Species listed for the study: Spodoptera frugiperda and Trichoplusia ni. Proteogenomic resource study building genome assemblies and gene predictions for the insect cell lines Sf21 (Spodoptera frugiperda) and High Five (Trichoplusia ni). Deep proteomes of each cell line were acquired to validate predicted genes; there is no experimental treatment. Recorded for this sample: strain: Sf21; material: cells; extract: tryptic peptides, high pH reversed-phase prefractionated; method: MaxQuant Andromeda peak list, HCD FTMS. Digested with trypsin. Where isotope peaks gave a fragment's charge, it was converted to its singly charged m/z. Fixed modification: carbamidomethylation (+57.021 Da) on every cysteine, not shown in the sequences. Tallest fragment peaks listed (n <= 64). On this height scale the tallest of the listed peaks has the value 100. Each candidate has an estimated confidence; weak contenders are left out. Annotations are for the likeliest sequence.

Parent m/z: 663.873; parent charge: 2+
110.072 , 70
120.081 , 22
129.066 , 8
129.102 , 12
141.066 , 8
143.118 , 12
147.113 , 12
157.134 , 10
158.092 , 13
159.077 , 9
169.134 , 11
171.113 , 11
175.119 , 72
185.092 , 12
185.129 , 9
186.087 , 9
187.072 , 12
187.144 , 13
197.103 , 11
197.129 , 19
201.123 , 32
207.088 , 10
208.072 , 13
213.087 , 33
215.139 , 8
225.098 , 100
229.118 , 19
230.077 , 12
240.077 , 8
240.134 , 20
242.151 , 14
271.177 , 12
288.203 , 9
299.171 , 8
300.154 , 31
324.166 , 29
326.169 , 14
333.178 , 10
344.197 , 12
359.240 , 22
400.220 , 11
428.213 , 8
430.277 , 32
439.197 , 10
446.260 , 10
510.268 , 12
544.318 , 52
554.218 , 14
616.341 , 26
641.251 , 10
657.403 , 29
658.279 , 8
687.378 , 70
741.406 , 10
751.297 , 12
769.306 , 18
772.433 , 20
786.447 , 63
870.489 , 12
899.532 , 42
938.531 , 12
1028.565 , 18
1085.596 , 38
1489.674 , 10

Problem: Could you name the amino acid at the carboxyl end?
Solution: Arginine (R)

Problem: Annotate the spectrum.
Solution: {"y1+": 175.119, "y5+": 616.341, "y6+": 687.378, "y7+": 786.447, "y8+": 899.532, "y9+": 1028.565, "y10+": 1085.596, "b2+": 129.066, "b3+": 242.151, "b4+": 299.171, "b5+": 428.213, "y1-NH3+": 158.092, "y3-NH3+": 400.220, "a4+": 271.177, "internal LGE": 300.154}

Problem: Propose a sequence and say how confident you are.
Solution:
1. GALGELVAAQLER (high, 98%)

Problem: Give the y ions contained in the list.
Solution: y1, y5, y6, y7, y8, y9 and y10.

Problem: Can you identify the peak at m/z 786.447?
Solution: The ion at m/z 786.447 is y7+, corresponding to the last 7 residues (VAAQLER), charge 1+.

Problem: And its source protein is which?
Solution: Ubiquitin carboxyl-terminal hydrolase (LOC118269192, A0A2H1X2U2, Spodoptera frugiperda), residues 467 to 479 (shared; other genes: 1).

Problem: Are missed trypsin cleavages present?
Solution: No, none.